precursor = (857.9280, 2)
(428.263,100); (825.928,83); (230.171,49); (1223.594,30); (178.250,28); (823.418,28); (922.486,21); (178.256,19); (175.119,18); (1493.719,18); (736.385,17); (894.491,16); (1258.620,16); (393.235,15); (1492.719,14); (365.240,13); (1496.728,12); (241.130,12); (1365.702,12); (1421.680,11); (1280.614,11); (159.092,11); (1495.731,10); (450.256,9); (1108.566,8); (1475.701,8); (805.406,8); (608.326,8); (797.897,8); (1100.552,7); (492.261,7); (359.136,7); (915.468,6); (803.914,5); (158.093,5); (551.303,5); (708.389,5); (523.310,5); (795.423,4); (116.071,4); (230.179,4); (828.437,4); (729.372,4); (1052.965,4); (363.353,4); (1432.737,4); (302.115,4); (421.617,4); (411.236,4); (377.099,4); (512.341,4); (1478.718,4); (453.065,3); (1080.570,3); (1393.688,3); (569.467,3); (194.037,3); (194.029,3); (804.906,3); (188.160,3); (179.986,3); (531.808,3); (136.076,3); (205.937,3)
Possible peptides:
1) (tmt)-YGTGQSVWDGIM(ox)R [99%]
Formula: C72[13C]4H116N19[15N]O23S | Monoisotopic mass: 1713.8347 Da | Error: +3.9 ppm | Share of listed intensity explained: 71% | Backbone bonds with an ion: 12 of 12 | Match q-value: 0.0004 | Neutral mass: 1713.841 Da
Ion assignments: y1 (175.119) | y4 (492.261) | b1 (393.235) | b2 (450.256) | b3 (551.303) | b4 (608.326) | b5 (736.385) | b6 (823.418) | b7 (922.486) | b8 (1108.566) | b9 (1223.594) | b10 (1280.614) | b11 (1393.688) | y1-NH3 (158.093) | y4-CH4SO (428.263) | y6-CH4SO (729.372) | y7-CH4SO (828.437) | y8-CH4SO (915.468) | y10-CH4SO (1100.552) | y12-CH4SO (1258.620) | b6-H2O (805.406) | a1 (365.240) | a3 (523.310) | a5 (708.389) | a6 (795.423) | a7 (894.491) | a8 (1080.570) | a11 (1365.702) | precursor-CH4SO++ (825.928) | int WDG (359.136) | immonium Y (136.076) | immonium W (159.092) | whole tag (230.171)

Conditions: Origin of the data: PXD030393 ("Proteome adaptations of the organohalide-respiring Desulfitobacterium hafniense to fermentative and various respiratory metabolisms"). This one is from Desulfitobacterium hafniense DCB-2. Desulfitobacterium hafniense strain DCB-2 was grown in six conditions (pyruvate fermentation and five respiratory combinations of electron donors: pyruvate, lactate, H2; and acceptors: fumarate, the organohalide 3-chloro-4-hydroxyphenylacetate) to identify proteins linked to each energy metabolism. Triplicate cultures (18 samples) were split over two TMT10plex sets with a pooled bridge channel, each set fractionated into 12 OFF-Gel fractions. Cell pellets sonicated, SDS-solubilised, FASP digestion with Lys-C/trypsin, TMT10plex labelling, pooled, OFF-Gel fractionation into 12 fractions; nano RP C18 LC on Orbitrap Fusion Lumos, top-speed DDA with HCD. Conditions of this sample: strain: DCB-2; material: cells; extract: OFF-Gel peptide fraction; fraction: 04. The sample was digested using trypsin. MS instrument: Orbitrap Fusion Lumos | fragmentation: HCD.